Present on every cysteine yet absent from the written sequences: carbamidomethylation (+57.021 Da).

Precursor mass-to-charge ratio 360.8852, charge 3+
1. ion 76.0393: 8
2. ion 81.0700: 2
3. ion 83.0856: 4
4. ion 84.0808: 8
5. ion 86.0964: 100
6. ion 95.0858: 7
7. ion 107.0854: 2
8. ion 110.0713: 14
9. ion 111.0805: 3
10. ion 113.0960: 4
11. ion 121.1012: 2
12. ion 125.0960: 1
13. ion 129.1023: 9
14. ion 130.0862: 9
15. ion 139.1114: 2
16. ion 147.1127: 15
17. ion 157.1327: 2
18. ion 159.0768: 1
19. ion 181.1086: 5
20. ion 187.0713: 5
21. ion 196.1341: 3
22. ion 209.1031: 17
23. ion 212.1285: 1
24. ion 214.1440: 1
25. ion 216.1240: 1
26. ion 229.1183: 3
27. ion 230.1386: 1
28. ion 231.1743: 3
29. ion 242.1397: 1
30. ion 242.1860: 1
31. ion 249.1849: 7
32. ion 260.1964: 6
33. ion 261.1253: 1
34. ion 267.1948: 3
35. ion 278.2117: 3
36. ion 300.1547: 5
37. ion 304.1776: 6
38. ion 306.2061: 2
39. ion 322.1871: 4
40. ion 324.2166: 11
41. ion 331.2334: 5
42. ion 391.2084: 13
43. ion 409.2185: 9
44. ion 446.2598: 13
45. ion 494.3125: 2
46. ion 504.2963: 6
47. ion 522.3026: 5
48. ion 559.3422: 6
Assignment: HALSLLDALK
ID confidence: 0.80
Other contenders: HAISLLDALK, probability 0.20
Neutral mass: 1079.634 Da
Ions assigned for the first candidate: 84.08 = K-NH3 immonium, 86.10 = L/I immonium, 110.07 = H immonium, 129.10 = y1-H2O, 130.09 = y1-NH3, 147.11 = y1, 159.08 = int DA-CO, 181.11 = a2, 187.07 = int DA, 209.10 = b2, 229.12 = int LD, 242.19 = y2-H2O, 260.20 = y2, 300.15 = int LDA, 304.18 = b3-H2O, 322.19 = b3, 331.23 = y3, 391.21 = b4-H2O, 409.22 = b4, 446.26 = y4, 504.30 = b5-H2O, 522.30 = b5, 559.34 = y5

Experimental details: Experimental condition: organism: Helicobacter pylori. enzyme=trypsin.